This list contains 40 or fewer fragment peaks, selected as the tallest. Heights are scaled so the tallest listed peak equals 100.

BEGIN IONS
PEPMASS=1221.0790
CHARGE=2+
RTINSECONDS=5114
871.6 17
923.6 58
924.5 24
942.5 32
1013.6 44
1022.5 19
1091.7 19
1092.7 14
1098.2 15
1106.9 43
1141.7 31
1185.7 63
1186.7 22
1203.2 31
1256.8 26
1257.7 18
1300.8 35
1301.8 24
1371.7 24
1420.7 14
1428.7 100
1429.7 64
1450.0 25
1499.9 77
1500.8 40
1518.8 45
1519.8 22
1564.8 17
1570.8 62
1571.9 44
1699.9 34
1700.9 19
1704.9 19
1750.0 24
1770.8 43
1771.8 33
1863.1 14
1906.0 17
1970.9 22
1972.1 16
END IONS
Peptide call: (+57.02)-GDKIAEAEAAGADYVGEAEYVQK (possible); else GDK(+57.02)IAEAEAAGADYVGEAEYVQK (unlikely); else GD(+57.02)KIAEAEAAGADYVGEAEYVQK (unlikely)
Labelled peaks for the leading candidate: b8 at 871.6; y8 at 923.6; b9 at 942.5; b10 at 1013.6; y9 at 1022.5; y21 2+ at 1106.9; b12 at 1141.7; y10 at 1185.7; y10 isotope at 1186.7; b13 at 1256.8; b13 isotope at 1257.7; y11 at 1300.8; y11 isotope at 1301.8; y12 at 1371.7; y13 at 1428.7; y13 isotope at 1429.7; y14 at 1499.9; y14 isotope at 1500.8; b15 at 1518.8; b15 isotope at 1519.8; y15 at 1570.8; y15 isotope at 1571.9; y16 at 1699.9; y16 isotope at 1700.9; b17 at 1704.9; y17 at 1770.8; y17 isotope at 1771.8; y19 at 1970.9; y19 isotope at 1972.1

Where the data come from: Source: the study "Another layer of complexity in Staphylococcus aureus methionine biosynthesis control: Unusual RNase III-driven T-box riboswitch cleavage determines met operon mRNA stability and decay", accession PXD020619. Sample origin: Staphylococcus aureus subsp. aureus str. Newman. Proteins were proteolysed with trypsin. Fragmented by CID. MS2 resolution: low (0.5 m/z tolerance).